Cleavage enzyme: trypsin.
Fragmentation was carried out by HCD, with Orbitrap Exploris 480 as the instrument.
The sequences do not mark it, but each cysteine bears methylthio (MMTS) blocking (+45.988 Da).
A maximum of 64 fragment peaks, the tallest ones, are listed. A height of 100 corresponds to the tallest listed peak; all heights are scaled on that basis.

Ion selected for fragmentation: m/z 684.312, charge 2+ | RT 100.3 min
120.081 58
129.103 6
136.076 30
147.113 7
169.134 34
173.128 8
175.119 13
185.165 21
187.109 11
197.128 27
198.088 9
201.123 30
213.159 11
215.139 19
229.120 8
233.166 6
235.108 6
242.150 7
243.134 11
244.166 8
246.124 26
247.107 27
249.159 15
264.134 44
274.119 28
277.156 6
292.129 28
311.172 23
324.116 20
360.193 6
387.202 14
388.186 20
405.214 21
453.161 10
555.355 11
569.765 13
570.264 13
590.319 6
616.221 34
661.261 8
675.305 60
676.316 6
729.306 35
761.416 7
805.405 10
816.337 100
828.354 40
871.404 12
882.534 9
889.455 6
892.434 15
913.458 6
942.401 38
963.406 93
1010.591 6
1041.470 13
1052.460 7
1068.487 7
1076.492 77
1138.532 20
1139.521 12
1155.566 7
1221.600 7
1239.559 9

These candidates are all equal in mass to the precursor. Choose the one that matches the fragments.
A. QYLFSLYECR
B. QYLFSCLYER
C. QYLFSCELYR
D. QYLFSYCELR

The answer is QYLFSLYECR, option A. The b and y ions that match come to 11 for A, 8 for B, 8 for C and 8 for D.

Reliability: 99%
Fragment ions:
  120.081 immonium F
  136.076 immonium Y
  173.128 int SL-CO
  175.119 y1
  201.123 int SL
  235.108 int FS
  249.159 int YL-CO
  264.134 a2
  274.119 b2-H2O
  277.156 int YL
  292.129 b2
  324.116 y2
  387.202 b3-H2O
  388.186 b3-NH3
  405.214 b3
  453.161 y3
  616.221 y4
  675.305 precursor-H2O++
  729.306 y5
  816.337 y6
  963.406 y7
  1076.492 y8
  1239.559 y9